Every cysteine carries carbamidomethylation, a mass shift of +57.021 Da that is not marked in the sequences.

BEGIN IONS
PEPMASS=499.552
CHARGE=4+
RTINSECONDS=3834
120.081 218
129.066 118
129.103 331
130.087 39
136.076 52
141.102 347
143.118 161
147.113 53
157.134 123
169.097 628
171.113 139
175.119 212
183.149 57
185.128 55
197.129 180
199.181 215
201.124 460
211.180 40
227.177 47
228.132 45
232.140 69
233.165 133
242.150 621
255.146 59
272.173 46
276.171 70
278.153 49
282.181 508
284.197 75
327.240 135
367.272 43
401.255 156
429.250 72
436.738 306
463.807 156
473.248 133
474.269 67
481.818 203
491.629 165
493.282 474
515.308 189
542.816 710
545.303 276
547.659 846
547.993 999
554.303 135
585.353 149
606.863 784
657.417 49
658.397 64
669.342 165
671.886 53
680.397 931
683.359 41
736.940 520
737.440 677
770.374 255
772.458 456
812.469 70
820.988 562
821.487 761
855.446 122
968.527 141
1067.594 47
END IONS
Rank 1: AGLLPALFKVLSVGRGGSPR, 99%
Mods: none
Formula: C91H155N27O23
Share of listed intensity explained: 84%
Bonds covered: 13 of 19
Source protein: Growth/differentiation factor 9 (GDF9, O60383)
Species: Homo sapiens
Neutral mass: 1994.179 Da
Matched peaks: 120.081 (imm(F)); 129.066 (b_2); 141.102 (int(PA-CO)); 143.118 (int(GL-CO)); 157.134 (int(AL-CO)); 169.097 (int(PA)); 171.113 (int(GL)); 175.119 (y_1); 185.128 (int(AL)); 199.181 (int(LL-CO)); 201.124 (int(LS)); 227.177 (int(LL)); 242.150 (b_3); 255.146 (y_2-NH3); 272.173 (y_2); 276.171 (int(FK)); 282.181 (int(LPA)); 284.197 (int(GLL)); 429.250 (int(PALF)); 436.738 (y_9^2); 473.248 (y_5); 491.629 (y_14^3); 493.282 (y_10^2); 515.308 (y_15^3); 542.816 (y_11^2); 547.659 (y_16^3); 547.993 (y_16^3 iso1); 585.353 (y_17^3); 606.863 (y_12^2); 669.342 (y_7-NH3); 671.886 (y_13-NH3^2); 680.397 (y_13^2); 736.940 (y_14^2); 737.440 (y_14^2 iso1); 772.458 (y_15^2); 812.469 (y_16-NH3^2); 820.988 (y_16^2); 821.487 (y_16^2 iso1); 855.446 (y_9-NH3); 968.527 (y_10-NH3); 1067.594 (y_11-NH3)

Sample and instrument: The biological source of the sample is Homo sapiens. Protein digestion was performed with trypsin. Fragmentation was done with HCD.